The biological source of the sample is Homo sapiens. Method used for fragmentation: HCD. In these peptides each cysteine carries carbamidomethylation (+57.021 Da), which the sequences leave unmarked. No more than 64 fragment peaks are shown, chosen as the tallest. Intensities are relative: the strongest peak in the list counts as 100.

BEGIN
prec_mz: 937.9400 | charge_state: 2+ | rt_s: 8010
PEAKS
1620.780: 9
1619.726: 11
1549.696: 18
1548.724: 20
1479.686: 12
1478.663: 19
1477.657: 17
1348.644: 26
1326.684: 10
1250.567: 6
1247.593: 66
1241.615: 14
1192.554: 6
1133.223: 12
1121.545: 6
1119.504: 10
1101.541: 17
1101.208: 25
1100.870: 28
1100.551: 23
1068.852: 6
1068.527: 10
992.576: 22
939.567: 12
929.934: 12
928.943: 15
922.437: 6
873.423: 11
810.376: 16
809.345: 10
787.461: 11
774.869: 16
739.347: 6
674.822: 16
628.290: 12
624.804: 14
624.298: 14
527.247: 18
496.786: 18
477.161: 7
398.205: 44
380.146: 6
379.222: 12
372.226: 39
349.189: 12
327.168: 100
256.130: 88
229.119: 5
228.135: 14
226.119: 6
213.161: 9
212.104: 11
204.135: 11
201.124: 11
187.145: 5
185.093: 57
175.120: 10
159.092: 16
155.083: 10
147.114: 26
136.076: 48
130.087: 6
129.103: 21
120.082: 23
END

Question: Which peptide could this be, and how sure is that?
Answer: (ac)-AAAAAETPEVLRECGCK
P(correct): 98%

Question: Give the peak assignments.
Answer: 129.103 = y1-H2O, 130.087 = y1-NH3, 147.114 = y1, 185.093 = b2, 201.124 = int. EV-CO, 213.161 = int. VL, 228.135 = a3, 229.119 = int. EV, 256.130 = b3, 327.168 = b4, 398.205 = b5, 527.247 = b6, 624.298 = y10++, 624.804 = y10++ iso1, 628.290 = b7, 674.822 = y11++, 739.347 = y12++, 774.869 = y13++, 809.345 = y6, 810.376 = y14++, 922.437 = y7, 928.943 = precursor-H2O++, 1247.593 = y10, 1348.644 = y11, 1548.724 = y13

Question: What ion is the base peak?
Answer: The annotation at m/z 327.168 is b4, which stands for the first 4 residues (AAAA), charge 1+.

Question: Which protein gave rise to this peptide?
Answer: Alpha-ketoglutarate-dependent dioxygenase alkB homolog 4 (ALKBH4, Q9NXW9), residues 2 to 18.